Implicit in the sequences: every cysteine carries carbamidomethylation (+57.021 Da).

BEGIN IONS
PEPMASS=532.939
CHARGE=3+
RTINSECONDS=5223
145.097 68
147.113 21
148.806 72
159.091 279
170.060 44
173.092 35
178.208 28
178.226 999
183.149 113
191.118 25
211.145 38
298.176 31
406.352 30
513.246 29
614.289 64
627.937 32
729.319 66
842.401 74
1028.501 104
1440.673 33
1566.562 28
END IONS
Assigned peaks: 147.11 is y1, 513.25 is y4, 614.29 is y5, 729.32 is y6, 842.40 is y7, 1028.50 is y9, 173.09 is b2, 145.10 is a2, 298.18 is int(PLS), 159.09 is immonium W
Suggested sequence: TAWPLSVIDTHNDK (high, 99%)
Modified residues: none; Chemical formula: C71H109N19O23; Calculated monoisotopic mass: 1595.7944 Da; Explained intensity: 35%; Bonds covered: 7 of 13; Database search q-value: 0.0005; Observed mass: 1595.795 Da; Order taken from the database: T1-A2, W3-L5, S6-V7, H11-D13

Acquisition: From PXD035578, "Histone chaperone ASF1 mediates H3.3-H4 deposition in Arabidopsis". The sample analysed here came from Arabidopsis thaliana. Recorded for this sample: strain: Col-0; method: IP-MS, 140 min gradient, Orbitrap. The peptides come from proteins digested with trypsin. The data were collected using HCD fragmentation.